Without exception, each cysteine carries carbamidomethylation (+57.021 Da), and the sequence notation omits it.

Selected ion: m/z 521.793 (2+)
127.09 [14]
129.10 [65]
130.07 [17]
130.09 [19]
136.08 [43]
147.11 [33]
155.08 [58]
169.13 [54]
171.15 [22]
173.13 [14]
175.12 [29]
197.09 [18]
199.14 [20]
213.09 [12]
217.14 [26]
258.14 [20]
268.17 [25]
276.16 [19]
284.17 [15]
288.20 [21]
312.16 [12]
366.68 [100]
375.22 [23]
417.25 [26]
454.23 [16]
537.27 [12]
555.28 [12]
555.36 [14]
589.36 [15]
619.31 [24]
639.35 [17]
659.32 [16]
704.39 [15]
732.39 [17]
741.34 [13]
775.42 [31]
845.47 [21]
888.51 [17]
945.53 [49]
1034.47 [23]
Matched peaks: 147.11 y1 +K, 276.16 y2 +E, 375.22 y3 +V, 589.36 y5 +TI, 704.39 y6 +D, 775.42 y7 +A, 888.51 y8 +L, 945.53 y9 +G, 155.08 b2 +PG, 268.17 b3 +L, 454.23 b5 +AD, 555.28 b6 +T, 129.10 y1-H2O, 130.09 y1-NH3, 258.14 y2-H2O, 537.27 b6-H2O, 127.09 a2
Peptide call: PGLADTIVEK
Est. probability: 0.99
Formula: C46H79N11O16; Monoisotopic mass: 1041.5706 Da; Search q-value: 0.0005; Protein's organism: Homo sapiens; Measured neutral mass: 1041.571 Da; Order taken from the database: none

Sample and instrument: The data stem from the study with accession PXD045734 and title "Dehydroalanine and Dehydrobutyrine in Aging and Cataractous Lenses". Origin (species): Homo sapiens. Conditions of this sample: material: lens fiber cells; extract: urea-insoluble fraction. Digestion enzyme: trypsin. The spectra come from Q Exactive, and fragmentation was by HCD.